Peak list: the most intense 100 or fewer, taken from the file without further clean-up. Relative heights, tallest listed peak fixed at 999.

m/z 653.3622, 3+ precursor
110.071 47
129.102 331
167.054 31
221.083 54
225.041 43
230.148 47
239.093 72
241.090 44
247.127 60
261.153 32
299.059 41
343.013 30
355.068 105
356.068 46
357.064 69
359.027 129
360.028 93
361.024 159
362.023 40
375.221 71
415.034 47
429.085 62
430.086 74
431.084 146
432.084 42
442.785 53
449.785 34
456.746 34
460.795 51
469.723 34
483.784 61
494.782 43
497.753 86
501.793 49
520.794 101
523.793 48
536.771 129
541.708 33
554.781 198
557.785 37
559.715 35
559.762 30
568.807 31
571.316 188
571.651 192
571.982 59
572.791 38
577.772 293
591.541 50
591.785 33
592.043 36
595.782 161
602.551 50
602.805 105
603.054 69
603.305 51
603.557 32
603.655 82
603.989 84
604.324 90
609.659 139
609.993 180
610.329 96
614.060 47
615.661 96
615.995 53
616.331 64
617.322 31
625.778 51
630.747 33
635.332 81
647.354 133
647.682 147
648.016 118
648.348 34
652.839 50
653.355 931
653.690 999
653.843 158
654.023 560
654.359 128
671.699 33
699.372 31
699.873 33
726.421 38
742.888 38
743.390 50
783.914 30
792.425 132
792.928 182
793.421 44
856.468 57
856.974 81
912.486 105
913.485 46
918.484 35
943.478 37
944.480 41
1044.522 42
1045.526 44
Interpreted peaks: 247.13: y(2) +DL, 375.22: y(3) +K, 918.48: y(8), 523.79: y(9)^2 +K, 615.66: y(16)^3, 726.42: b(6), 912.49: b(8) +AD, 456.75: b(8)^2, 520.79: b(9)^2 +K, 635.33: b(11)^2 +ND, 699.37: b(12)^2 +K, 742.89: b(13)^2 +S, 792.43: b(14)^2 +V, 856.47: b(15)^2 +K, 572.79: y(10)-NH3^2, 568.81: b(10)-H2O^2, 783.91: b(14)-NH3^2, 647.35: parent-H2O^3, 653.36: parent^3, 616.00: y(16)^3 iso1, 616.33: y(16)^3 iso2, 653.69: parent^3 iso1, 654.02: parent^3 iso2, 654.36: parent^3 iso3, 699.87: b(12)^2 iso1, 743.39: b(13)^2 iso1, 792.93: b(14)^2 iso1, 856.97: b(15)^2 iso1, 913.49: b(8) iso1
Proposed peptide: LRQKAEADKNDKSVKDL (99%)
Modified residues: none | Calculated mass: 1957.0593 Da | Explained intensity: 44% | Cleavages seen: 9 of 16 | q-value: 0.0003 | From protein: Heat shock protein HSP 90-alpha (HSP90AA1, P07900) | Protein positions: 646-662 | Taxon: Homo sapiens | Neutral mass: 1957.065 Da

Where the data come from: Sample origin: Homo sapiens. No protease digestion was performed before the peptides were measured. Fragmentation was carried out by HCD, with LTQ Orbitrap as the instrument.